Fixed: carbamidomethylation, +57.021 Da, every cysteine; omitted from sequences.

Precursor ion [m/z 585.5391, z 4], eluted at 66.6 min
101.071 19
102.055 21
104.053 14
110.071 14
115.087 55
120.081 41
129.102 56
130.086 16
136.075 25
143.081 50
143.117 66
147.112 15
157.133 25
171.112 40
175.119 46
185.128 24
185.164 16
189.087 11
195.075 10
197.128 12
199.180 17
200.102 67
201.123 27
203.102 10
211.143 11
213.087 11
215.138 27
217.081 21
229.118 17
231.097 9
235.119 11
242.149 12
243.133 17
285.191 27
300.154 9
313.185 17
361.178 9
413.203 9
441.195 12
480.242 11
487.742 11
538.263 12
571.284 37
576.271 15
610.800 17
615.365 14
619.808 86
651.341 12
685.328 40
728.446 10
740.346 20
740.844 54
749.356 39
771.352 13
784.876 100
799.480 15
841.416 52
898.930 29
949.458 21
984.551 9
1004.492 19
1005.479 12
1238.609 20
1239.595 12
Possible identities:
- AAGLETDLAQMPHGDKTEIGER: firm, 99%
Chemical formula: C97H159N29O36S
Calculated monoisotopic mass: 2338.1223 Da
Precursor mass error: +2.1 ppm
Intensity explained: 76%
Order taken from the database: G14-I19, G20-E21
Labelled peaks: 101.071 [imm(Q)], 102.055 [imm(E)], 104.053 [imm(M)], 110.071 [imm(H)], 115.087 [a2], 143.081 [b2], 143.117 [int(GL-CO)], 157.133 [int(LA-CO)], 171.112 [int(GL)], 175.119 [y1], 185.128 [int(LA)], 189.087 [int(TD-CO)], 200.102 [b3], 201.123 [int(DL-CO)], 203.102 [int(ET-CO)], 213.087 [int(ET-H2O)], 215.138 [int(LE-CO)], 217.081 [int(TD)], 229.118 [int(DL)], 231.097 [int(ET)], 235.119 [int(PH)], 242.149 [int(AGL)], 243.133 [int(LE)], 285.191 [a4], 300.154 [int(GLE)], 313.185 [b4], 361.178 [y3], 571.284 [y10 2+], 610.800 [y11-H2O 2+], 619.808 [y11 2+], 685.328 [y12 2+], 740.346 [y13-H2O 2+], 740.844 [y13-NH3 2+], 749.356 [y13 2+], 784.876 [y14 2+], 841.416 [y15 2+], 898.930 [y16 2+], 949.458 [y17 2+], 1004.492 [y9], 1238.609 [y11]

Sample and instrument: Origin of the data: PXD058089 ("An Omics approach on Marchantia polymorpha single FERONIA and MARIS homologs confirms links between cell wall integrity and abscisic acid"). This one is from Marchantia polymorpha. Sample conditions: run type: fraction series; material: thallus with rhizoids; pooled conditions: Tak-1, Tak-2, Mpfer-1, Mpmri-1; extract: strong cation exchange fractionation; fraction: SCX fraction 8. Proteins were digested with trypsin. Instrument: Q Exactive Plus; fragmentation: HCD.